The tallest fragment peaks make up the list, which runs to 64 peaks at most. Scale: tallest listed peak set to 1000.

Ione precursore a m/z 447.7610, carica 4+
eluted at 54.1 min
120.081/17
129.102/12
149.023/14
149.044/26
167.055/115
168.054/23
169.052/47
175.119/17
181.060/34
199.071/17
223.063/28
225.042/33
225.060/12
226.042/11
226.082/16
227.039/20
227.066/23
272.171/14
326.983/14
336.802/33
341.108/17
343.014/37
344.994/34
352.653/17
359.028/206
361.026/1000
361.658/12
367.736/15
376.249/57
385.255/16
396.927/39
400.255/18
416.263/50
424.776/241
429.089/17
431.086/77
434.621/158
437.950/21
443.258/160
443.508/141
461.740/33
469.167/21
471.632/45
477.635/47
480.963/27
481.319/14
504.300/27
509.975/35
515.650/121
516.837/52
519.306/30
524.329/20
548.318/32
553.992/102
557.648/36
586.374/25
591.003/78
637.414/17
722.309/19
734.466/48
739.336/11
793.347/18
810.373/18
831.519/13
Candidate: QDNELRALPPLRLPR (99%)
Modified residues: none; Molecular formula: C78H134N26O22; Share of listed intensity explained: 40%; Bond coverage: 12 of 14; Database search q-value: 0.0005; Taxon: Homo sapiens; Measured neutral mass: 1787.015 Da
Peak identities: y1 175.119, y2 272.171, y3 385.255, y6 2+ 376.249, y7 2+ 424.776, y8 2+ 481.319, y9 2+ 516.837, y10 3+ 396.927, y11 3+ 434.621, y12 3+ 477.635, y13 3+ 515.650, y14 3+ 553.992, y4-NH3 524.329, y5-NH3 637.414, y6-NH3 734.466, y6-NH3 2+ 367.736, y7-NH3 831.519, y7-NH3 2+ 416.263, y10-NH3 2+ 586.374, b2-H2O 226.082, b2-NH3 227.066, b3-NH3 341.108, b4-H2O 469.167, b6-NH3 739.336, b7-NH3 810.373, b8-H2O 2+ 461.740, parent-H2O 4+ 443.258, parent-NH3 4+ 443.508

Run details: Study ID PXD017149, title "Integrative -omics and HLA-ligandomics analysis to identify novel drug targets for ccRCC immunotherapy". The specimen is from Homo sapiens. Conditions of this sample: material: tumor tissue; clinical group: clear cell renal cell carcinoma; extract: HLA class II peptides (Tü39 and L243 immunoprecipitation). The spectra come from peptides that were not subjected to protease digestion. Instrument and fragmentation method: LTQ Orbitrap, HCD.